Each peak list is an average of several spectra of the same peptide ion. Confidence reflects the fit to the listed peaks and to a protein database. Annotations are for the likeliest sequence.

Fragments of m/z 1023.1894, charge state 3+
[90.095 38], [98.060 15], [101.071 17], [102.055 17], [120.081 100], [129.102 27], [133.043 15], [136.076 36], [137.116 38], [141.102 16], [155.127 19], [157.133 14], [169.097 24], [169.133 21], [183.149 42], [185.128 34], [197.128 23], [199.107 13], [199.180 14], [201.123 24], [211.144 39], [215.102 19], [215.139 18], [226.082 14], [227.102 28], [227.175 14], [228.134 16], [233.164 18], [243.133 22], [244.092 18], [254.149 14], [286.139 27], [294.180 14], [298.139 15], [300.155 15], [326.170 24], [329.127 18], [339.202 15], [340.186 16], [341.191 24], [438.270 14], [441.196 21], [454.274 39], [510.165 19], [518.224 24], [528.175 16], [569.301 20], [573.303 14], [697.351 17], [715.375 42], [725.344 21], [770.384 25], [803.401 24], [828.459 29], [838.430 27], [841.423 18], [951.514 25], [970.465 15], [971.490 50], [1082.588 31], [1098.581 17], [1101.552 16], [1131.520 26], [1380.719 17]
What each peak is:
102.055 immonium E
120.081 immonium F
133.043 immonium C(cam)
137.116 y1-H2O
155.127 y1
183.149 a2
211.144 b2
286.139 internal DLG
300.155 internal LGE
326.170 internal PLD
329.127 internal C(cam)PA
341.191 y3
441.196 internal PLDD
454.274 y4
518.224 internal PASFD
569.301 y5
697.351 a7
725.344 b7
803.401 y7
838.430 b8
951.514 b9
971.490 y9
1098.581 b10
1131.520 y10
Potential peptides:
* LPLDDNGILFIENVGNLVC(cam)PASFDLGEK(+8) (very likely)
PTMs: carbamidomethylation on C19 and a heavy SILAC label on K28
Calculated monoisotopic mass: 3066.5463 Da
Share of listed intensity explained: 46%
Order taken from the database: L1-P2, L3-G7, I11-V18, P20-A21, S22-F23, G26-E27

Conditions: The sample analysed here came from Escherichia coli. Peptide fragmentation: HCD.